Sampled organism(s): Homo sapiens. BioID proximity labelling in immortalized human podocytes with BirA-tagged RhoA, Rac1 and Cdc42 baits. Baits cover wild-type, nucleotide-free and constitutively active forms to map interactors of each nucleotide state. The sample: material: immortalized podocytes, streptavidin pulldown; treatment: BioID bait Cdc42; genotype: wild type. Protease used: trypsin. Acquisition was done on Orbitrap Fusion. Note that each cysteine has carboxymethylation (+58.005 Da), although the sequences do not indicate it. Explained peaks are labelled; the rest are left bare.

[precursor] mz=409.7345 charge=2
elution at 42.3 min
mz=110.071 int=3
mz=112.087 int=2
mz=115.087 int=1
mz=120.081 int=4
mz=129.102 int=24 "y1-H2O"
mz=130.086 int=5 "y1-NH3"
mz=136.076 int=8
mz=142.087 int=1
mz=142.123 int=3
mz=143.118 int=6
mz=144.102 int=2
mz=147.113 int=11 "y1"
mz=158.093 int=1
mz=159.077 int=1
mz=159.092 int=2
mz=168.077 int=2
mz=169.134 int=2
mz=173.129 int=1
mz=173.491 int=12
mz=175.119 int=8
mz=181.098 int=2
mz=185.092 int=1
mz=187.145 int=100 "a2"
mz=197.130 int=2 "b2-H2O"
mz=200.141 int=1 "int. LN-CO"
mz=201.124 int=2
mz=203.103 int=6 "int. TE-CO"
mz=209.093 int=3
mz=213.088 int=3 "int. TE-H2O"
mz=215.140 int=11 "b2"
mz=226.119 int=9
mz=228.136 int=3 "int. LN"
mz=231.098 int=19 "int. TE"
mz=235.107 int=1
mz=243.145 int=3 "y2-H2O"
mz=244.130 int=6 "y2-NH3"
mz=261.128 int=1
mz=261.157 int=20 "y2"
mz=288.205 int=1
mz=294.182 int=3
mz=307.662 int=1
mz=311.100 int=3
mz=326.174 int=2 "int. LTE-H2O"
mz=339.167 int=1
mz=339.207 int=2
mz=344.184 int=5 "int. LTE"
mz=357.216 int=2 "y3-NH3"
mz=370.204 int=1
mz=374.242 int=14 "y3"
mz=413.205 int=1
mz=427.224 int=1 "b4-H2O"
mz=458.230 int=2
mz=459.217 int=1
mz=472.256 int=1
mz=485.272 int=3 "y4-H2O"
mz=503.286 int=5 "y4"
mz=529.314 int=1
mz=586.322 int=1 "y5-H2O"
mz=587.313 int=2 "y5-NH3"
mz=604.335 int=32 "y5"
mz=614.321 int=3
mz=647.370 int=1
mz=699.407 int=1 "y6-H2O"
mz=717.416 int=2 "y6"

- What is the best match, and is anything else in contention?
  TLTELNK, almost certain, 99%